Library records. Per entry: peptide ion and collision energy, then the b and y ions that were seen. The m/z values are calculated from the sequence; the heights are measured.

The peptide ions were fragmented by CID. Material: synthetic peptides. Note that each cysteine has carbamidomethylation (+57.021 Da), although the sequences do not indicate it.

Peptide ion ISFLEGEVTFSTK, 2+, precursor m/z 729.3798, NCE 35
<peaks>
248.160	3 <y2>
335.193	13 <y3>
348.192	10 <b3>
461.276	9 <b4>
482.261	25 <y4>
499.245	1 <y9^2>
555.787	2 <y10^2>
583.309	33 <y5>
590.318	23 <b5>
629.322	44 <y11^2>
647.340	7 <b6>
672.838	9 <y12^2>
682.377	20 <y6>
776.383	9 <b7>
811.420	15 <y7>
868.441	100 <y8>
875.451	14 <b8>
976.499	11 <b9>
997.484	74 <y9>
1110.568	25 <y10>
1123.567	7 <b10>
1210.599	2 <b11>
1257.636	12 <y11>
1311.647	1 <b12>
1344.668	4 <y12>
</peaks>

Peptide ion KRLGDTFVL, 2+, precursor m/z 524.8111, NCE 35
<peaks>
228.158	1 <b4^2>
231.170	6 <y2>
285.203	3 <b2>
336.195	1 <b6^2>
378.239	1 <y3>
398.287	1 <b3>
409.730	13 <b7^2>
455.309	1 <b4>
459.264	100 <b8^2>
460.764	1 <y8^2>
479.286	2 <y4>
570.336	12 <b5>
594.313	1 <y5>
651.335	1 <y6>
671.383	3 <b6>
764.419	1 <y7>
818.452	15 <b7>
917.520	4 <b8>
920.520	2 <y8>
</peaks>

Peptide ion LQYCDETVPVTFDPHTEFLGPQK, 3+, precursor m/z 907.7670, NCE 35
<peaks>
271.668	1 <y5^2>
275.171	1 <y2>
345.203	1 <y6^2>
372.224	1 <y3>
405.213	4 <b3>
409.724	1 <y7^2>
429.246	3 <y4>
460.248	2 <y8^2>
528.777	2 <y9^2>
565.244	3 <b4>
577.304	15 <y10^2>
634.817	4 <y11^2>
680.271	4 <b5>
689.398	7 <y6>
708.351	4 <y12^2>
758.875	13 <y13^2>
808.409	12 <y14^2>
809.313	10 <b6>
818.441	11 <y7>
856.936	100 <y15^2>
910.361	1 <b7>
919.488	4 <y8>
952.430	2 <b16^2>
956.994	12 <y17^2>
1009.430	19 <b8>
1021.515	10 <y18^2>
1056.547	4 <y9>
1079.029	23 <y19^2>
1090.486	3 <b18^2>
1106.482	4 <b9>
1153.600	16 <y10>
1159.044	20 <y20^2>
1175.538	4 <b20^2>
1205.551	3 <b10>
1240.576	75 <y21^2>
1268.627	4 <y11>
1288.094	2 <b22^2>
1306.598	2 <b11>
1415.695	2 <y12>
1516.743	3 <y13>
1568.694	3 <b13>
1712.864	3 <y15>
</peaks>

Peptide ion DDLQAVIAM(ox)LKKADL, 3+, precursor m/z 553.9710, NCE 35
<peaks>
231.061	8 <b2>
247.129	1 <y2>
318.166	1 <y3>
344.145	15 <b3>
344.224	15 <y6^2>
417.741	9 <y7^2>
446.261	1 <y4>
453.260	12 <y8^2>
472.204	14 <b4>
509.802	49 <y9^2>
543.241	10 <b5>
559.336	7 <y10^2>
574.356	1 <y5>
594.855	100 <y11^2>
642.309	6 <b6>
658.884	75 <y12^2>
671.874	1 <b12^2>
687.440	2 <y6>
707.392	2 <b13^2>
715.426	98 <y13^2>
755.393	4 <b7>
764.906	9 <b14^2>
772.939	1 <y14^2>
826.430	1 <b8>
834.475	1 <y7>
905.512	2 <y8>
973.466	1 <b9>
1018.597	1 <y9>
</peaks>

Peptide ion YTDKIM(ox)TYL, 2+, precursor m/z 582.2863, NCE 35
<peaks>
265.118	36 <b2>
295.165	23 <y2>
311.166	1 <b5^2>
380.145	5 <b3>
384.683	1 <b6^2>
392.717	1 <y6^2>
396.213	14 <y3>
435.207	9 <b7^2>
450.231	1 <y7^2>
500.755	1 <y8^2>
516.739	100 <b8^2>
543.248	14 <y4>
621.324	18 <b5>
656.332	7 <y5>
768.360	51 <b6>
784.427	6 <y6>
869.407	58 <b7>
899.454	52 <y7>
1000.502	7 <y8>
1032.471	35 <b8>
</peaks>